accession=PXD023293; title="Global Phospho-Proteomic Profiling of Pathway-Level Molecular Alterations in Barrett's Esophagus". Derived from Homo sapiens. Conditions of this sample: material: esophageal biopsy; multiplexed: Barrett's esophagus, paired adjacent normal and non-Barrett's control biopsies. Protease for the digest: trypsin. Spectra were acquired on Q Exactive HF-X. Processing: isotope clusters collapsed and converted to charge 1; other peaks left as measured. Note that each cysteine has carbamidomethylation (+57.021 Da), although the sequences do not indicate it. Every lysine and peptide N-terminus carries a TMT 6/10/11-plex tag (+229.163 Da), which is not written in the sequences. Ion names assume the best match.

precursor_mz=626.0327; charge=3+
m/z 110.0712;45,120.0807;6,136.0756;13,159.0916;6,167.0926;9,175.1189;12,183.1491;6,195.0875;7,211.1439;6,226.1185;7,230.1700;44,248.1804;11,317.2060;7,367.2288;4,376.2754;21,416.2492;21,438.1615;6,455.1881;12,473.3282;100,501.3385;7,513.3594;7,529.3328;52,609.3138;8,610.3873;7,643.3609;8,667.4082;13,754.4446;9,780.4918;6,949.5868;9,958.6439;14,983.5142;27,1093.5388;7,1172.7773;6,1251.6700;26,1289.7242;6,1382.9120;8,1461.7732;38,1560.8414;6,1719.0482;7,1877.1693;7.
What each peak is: y2 (473.3282) | b2 (529.3328) | Imm-H (110.0712) | cleaved tag (230.1700) | b6 (983.5142) | b1 (416.2492) | y1 (376.2754) | y4 (667.4082) | int. PQND (455.1881) | int. GH-CO (167.0926) | b4 (754.4446) | int. GH (195.0875) | int. PQ (226.1185) | y3 (610.3873) | a2 (501.3385) | int. IP-CO (183.1491) | int. IP (211.1439) | y5 (780.4918) | Imm-W (159.0916)
Top hit: WIPQNDLLGHPK
Match probability: 0.50
Not ruled out: WLPQNDLLGHPK, 0.50
Precursor neutral mass: 1875.076 Da